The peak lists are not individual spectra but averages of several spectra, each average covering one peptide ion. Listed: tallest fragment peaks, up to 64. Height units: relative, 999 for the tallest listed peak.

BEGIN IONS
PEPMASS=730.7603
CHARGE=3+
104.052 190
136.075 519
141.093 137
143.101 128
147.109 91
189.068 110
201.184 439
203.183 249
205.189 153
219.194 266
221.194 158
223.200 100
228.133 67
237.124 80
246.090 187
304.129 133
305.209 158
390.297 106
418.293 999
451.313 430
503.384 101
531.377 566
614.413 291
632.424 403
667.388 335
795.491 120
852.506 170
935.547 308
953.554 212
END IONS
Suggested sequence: [+304.2054]-LITYGTVMGGLLSEK[+304.2054], probability 99%
PTMs: an iTRAQ 8-plex tag on the N-terminus and an iTRAQ 8-plex tag on K15
Share of listed intensity explained: 73%
Cleavages seen: 8 of 14
Order not fixed by the main ion series: V7-L12, S13-E14
Peak annotations:
imm(M): 104.052
imm(Y): 136.075
int(MG): 189.068
int(GGL): 228.133
int(MGG): 246.090
intact tag: 305.209
a1: 390.297
b1: 418.293
y1: 451.313
a2: 503.384
b2: 531.377
b3-H2O: 614.413
b3: 632.424
y3: 667.388
b4: 795.491
b5: 852.506
b6-H2O: 935.547
b6: 953.554

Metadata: The sample material stems from Arabidopsis thaliana. Fragment ions were generated by HCD.